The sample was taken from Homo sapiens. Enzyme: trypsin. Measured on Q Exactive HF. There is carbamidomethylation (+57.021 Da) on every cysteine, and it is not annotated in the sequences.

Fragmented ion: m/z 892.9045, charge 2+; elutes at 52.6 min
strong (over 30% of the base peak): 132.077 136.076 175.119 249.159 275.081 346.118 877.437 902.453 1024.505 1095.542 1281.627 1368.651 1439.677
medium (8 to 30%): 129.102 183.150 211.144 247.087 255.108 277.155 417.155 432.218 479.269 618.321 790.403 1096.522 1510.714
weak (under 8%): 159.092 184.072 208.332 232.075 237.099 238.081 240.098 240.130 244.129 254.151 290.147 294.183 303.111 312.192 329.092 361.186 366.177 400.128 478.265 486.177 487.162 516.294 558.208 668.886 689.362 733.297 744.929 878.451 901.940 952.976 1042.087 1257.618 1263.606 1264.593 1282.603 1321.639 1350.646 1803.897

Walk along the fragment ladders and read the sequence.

Since the precursor at m/z 892.9045 has charge 2+, its neutral mass is 1783.794 Da.

y series read C-terminus first; origin at water plus a proton (19.018):
y1 175.119: +156.101 = R
y2 290.147: +115.028 = D
y3 361.186: +71.039 = A
y4 432.218: +71.032 = A
y6 618.321: +186.103 = a gap that could be S + V
y7 689.362: +71.041 = A
y8 790.403: +101.041 = T
y9 877.437: +87.034 = S
y10 1024.505: +147.068 = F
y11 1095.542: +71.037 = A
y12 1281.627: +186.085 = W
y13 1368.651: +87.024 = S
y14 1439.677: +71.026 = A
y15 1510.714: +71.037 = A
Subtracting the last y ion from MH+: 274.09 = a gap that could be C(+57.02) + N

b ions in order from the N-terminus, measured from a proton (1.007):
b2 275.081: +274.074 = a gap that could be C(+57.02) + N
b3 346.118: +71.037 = A
b4 417.155: +71.037 = A

That gives [gap 274.074]AASWAFSTA[gap 186.103]AADR; these steps do not settle the rest.

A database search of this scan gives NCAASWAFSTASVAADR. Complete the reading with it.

NC(cam) accounts for the 274.074 gap (calc. 274.074).
SV accounts for the 186.103 gap (calc. 186.100).
The peptide's calculated mass is 1783.795 Da.

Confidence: high, 99%
Peak annotations: 275.08 b2; 1024.51 y10; 1095.54 y11; 346.12 b3; 1368.65 y13; 877.44 y9; 1281.63 y12; 175.12 y1; 1439.68 y14; 1510.71 y15; 432.22 y4; 618.32 y6; 790.40 y8; 417.16 b4; 247.09 a2; 329.09 b3-NH3; 232.08 internal CA; 689.36 y7; 303.11 internal CAA; 159.09 immonium W; 486.18 b5-H2O; 400.13 b4-NH3; 290.15 y2; 487.16 b5-NH3; 361.19 y3; 1350.65 y13-H2O; 1264.59 y12-NH3; 1263.61 y12-H2O